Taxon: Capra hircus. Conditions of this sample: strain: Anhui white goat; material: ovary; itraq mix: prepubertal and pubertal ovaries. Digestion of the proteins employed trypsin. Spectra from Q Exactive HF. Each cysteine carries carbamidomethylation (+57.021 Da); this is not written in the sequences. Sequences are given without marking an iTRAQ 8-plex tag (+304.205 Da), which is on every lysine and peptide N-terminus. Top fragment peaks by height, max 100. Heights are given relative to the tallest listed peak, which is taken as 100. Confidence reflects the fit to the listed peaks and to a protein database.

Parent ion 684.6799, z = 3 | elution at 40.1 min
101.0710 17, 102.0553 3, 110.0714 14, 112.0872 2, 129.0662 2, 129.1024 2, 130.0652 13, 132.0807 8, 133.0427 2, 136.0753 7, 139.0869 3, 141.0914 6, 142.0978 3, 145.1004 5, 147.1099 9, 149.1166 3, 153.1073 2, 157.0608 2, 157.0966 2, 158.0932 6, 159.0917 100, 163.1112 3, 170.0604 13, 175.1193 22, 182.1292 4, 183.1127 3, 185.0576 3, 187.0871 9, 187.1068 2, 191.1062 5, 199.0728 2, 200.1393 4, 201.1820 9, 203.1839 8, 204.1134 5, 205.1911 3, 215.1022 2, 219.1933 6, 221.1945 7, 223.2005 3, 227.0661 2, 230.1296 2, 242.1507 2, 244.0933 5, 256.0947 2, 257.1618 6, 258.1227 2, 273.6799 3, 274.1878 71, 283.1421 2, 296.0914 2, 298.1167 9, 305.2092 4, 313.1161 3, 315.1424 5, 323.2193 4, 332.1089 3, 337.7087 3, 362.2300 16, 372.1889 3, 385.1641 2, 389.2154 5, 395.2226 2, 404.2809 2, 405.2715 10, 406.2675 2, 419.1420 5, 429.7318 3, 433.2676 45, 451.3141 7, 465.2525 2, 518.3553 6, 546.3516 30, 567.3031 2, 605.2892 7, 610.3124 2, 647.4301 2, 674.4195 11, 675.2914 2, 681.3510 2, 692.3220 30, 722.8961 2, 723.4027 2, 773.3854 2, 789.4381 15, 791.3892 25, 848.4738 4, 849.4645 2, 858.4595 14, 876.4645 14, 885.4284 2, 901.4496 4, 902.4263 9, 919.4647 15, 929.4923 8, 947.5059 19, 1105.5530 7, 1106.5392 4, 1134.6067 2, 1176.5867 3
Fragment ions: y1 (175.1193) | y2 (274.1878) | y3 (389.2154) | y5 (605.2892) | y6 (692.3220) | y7 (791.3892) | y8 (919.4647) | y10 (1176.5867) | b1 (362.2300) | b2 (433.2676) | b3 (546.3516) | b4 (674.4195) | b5 (789.4381) | b6 (876.4645) | b7 (947.5059) | y1-NH3 (158.0932) | y2-NH3 (257.1618) | y3-NH3 (372.1889) | y6-NH3 (675.2914) | y7-H2O (773.3854) | y8-H2O (901.4496) | y8-NH3 (902.4263) | b6-H2O (858.4595) | b7-H2O (929.4923) | a2 (405.2715) | a3 (518.3553) | a6 (848.4738) | internal VS (187.1068) | internal DV (215.1022) | internal AW-CO (230.1296) | internal LQ (242.1507) | internal QD (244.0933) | internal AW (258.1227) | internal WQ (315.1424) | internal SED (332.1089) | internal SSED (419.1420) | immonium Q (101.0710) | immonium E (102.0553) | immonium R-NH3 (112.0872) | immonium W (159.0917)
First choice: GALQDSAWQVSSEDVR
How sure: very strong, 99%
Formula: C80[13C]7H138N25[15N]O31 | Calculated monoisotopic mass: 2051.0227 Da | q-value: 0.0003 | Taxon: Capra hircus